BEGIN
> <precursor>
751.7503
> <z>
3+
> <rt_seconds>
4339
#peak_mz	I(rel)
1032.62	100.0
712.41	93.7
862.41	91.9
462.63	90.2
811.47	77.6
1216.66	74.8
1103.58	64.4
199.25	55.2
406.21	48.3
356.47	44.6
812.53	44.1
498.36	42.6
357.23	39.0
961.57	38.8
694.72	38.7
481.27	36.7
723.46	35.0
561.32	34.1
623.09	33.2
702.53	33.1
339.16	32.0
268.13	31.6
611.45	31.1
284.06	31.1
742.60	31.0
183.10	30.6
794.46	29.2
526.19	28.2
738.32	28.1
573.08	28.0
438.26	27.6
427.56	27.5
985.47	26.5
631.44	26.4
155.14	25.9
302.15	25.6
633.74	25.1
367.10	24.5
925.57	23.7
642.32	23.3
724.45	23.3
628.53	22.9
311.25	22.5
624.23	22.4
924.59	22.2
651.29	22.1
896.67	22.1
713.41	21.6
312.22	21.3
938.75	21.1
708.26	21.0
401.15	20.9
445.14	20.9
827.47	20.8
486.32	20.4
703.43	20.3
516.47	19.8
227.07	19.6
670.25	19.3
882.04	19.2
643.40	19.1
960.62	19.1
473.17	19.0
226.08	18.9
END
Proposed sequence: IIPAVASTNAVIAAVC(+57.02)ATEVFK(+8.01)
Confidence: firm
Modifications: carbamidomethylation on C16 and a heavy SILAC label on K22; Calculated mass: 2252.2330 Da; Intensity explained: 29%; Backbone bonds with an ion: 10 of 21; Protein match: NEDD8-activating enzyme E1 catalytic subunit (UBA3, Q8TBC4); Precursor neutral mass: 2252.229 Da; Order not shown by the fragments: P3-V11, T18-V20
Marked peaks:
155.14	y1
302.15	y2
631.44	y5
702.53	y6
862.41	y7
961.57	y8
481.27	y8++
1032.62	y9
1103.58	y10
1216.66	y11
227.07	b2
611.45	b13++
199.25	a2

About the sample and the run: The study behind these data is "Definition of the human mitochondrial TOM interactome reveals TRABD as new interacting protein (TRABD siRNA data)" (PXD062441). organism=Homo sapiens. Sample conditions: strain: HEK293 Flp-In T-REx; material: whole cell lysate; medium: SILAC DMEM high glucose with 10% dialyzed FBS; time: 72 h after siRNA transfection; silac mix: TRABD siRNA versus non-targeting siRNA. The enzyme used for digestion was trypsin. How were the spectra acquired? On Orbitrap Ascend, using HCD. Fragment masses are of low resolution, good to about 0.5 m/z.